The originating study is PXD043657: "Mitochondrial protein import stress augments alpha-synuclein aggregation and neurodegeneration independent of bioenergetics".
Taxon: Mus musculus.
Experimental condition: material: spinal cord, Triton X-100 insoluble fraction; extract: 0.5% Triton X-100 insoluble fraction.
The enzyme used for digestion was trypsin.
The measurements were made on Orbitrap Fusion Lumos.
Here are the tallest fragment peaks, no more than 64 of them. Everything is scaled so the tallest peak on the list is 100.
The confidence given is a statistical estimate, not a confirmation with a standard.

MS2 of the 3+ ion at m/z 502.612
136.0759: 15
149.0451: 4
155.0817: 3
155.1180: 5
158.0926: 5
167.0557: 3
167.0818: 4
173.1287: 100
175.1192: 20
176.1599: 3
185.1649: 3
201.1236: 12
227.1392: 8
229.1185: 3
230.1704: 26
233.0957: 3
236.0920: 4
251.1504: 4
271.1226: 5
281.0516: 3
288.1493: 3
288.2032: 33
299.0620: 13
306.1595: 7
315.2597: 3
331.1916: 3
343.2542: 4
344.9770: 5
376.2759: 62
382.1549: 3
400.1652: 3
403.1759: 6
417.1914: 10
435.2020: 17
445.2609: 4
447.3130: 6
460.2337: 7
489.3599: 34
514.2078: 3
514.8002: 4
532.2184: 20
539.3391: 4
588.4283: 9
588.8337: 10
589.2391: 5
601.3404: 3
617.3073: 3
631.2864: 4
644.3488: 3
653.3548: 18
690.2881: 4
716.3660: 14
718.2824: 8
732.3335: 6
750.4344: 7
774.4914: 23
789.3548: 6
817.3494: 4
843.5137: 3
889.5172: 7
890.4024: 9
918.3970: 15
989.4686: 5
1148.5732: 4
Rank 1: TVEMRDGEVIK(+229.16) (almost certain)
Molecular formula: C61[13C]4H113N16[15N]O21S | Calculated mass: 1504.8122 Da | Intensity explained: 60% | Backbone bonds with an ion: 8 of 10 | Organism: Mus musculus | Neutral mass: 1504.814 Da | Order taken from the database: T1-V2, M4-R5
Peak identities: y1 at 376.2759, y2 at 489.3599, y3 at 588.4283, y5 at 774.4914, y6 at 889.5172, y6++ at 445.2609, y8++ at 588.8337, y9++ at 653.3548, b2 at 201.1236, b5 at 617.3073, b6 at 732.3335, b7 at 789.3548, b8 at 918.3970, y7-NH3++ at 514.8002, y9-H2O++ at 644.3488, a2 at 173.1287, a8 at 890.4024, int(VE) at 229.1185, int(MR) at 288.1493, int(MRD) at 403.1759, int(EMR) at 417.1914, int(EMRD) at 532.2184, intact tag at 230.1704